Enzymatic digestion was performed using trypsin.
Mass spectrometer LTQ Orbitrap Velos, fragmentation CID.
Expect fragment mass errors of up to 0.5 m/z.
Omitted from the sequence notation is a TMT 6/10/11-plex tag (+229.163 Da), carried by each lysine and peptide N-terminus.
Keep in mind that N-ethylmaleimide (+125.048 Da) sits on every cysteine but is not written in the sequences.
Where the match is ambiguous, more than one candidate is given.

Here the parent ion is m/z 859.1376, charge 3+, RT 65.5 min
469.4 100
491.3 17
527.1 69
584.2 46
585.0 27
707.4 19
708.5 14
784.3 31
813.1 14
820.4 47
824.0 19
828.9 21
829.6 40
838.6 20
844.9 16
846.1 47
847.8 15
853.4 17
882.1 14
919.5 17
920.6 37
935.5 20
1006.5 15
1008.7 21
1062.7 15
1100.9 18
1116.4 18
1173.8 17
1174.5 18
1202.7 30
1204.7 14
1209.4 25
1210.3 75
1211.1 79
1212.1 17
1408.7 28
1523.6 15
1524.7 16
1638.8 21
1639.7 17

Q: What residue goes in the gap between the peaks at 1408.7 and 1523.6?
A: Observed difference: 114.9. Matching residue: aspartate (D). Residue mass: 115.0.

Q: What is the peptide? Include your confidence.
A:
1. DSQFLVSSVTDDDFGKK - 99%

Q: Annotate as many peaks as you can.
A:
mz,ion
469.4,y4(2+)
527.1,y5(2+)
584.2,y6(2+)
828.9,y11(2+)
1008.7,y14(2+)
1116.4,y16(2+)
707.4,b4
820.4,b5
919.5,b6
1006.5,b7
1408.7,b11
1523.6,b12
1638.8,b13
1100.9,b16(2+)
920.6,y4-17
1174.5,b9-18
853.4,prec-18(3+)
1524.7,b12 isotope
1639.7,b13 isotope

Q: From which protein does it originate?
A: Nuclear transcription factor, X-box binding-like 1 (Nfxl1, E9Q8I7), residues 201 to 217.

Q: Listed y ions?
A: y4, y5, y6, y11, y14 and y16.

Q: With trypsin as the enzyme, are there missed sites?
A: The peptide has 1, after K16.

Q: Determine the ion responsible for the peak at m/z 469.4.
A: The annotation at m/z 469.4 is y4(2+), which stands for the last 4 residues (FGKK), charge 2+.